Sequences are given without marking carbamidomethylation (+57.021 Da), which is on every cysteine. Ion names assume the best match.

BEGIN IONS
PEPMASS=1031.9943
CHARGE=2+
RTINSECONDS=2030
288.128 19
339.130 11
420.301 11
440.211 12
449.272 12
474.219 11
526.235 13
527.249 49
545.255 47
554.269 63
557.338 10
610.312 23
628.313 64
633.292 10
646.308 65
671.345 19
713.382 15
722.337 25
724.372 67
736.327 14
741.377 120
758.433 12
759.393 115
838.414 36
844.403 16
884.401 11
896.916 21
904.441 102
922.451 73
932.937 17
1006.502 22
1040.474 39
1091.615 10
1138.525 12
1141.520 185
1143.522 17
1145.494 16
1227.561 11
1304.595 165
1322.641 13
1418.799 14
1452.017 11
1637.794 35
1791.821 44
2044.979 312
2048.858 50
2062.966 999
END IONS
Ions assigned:
mz,ion
554.27,y4
724.37,y6
838.41,y7
1040.47,y9
1141.52,y10
1304.60,y11
1791.82,y16
474.22,b5
545.26,b6
646.31,b7
759.39,b8
922.45,b9
1138.53,b11
527.25,b6-H2O
741.38,b8-H2O
904.44,b9-H2O
2062.97,p
Peptide call: SIASDATLYTDSNGLEFMK
Posterior probability: 0.99
PTMs: none | Chemical formula: C89H139N21O33S | Mass error: +8.5 ppm | Share of listed intensity explained: 72% | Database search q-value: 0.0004 | Neutral mass: 2061.974 Da

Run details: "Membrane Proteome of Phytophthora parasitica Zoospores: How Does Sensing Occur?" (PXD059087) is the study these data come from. The origin of the sample is Phytophthora nicotianae. The sample: material: zoospore flagella membrane fraction; time: zoospore stage; medium: V8 liquid medium, then 2% water agar for 7 days, zoospores released in water; extract: membrane-enriched (Mem-PER), SDS-PAGE gel band in-gel tryptic digest. Peptides were generated by digestion with trypsin. Source instrument: timsTOF Pro.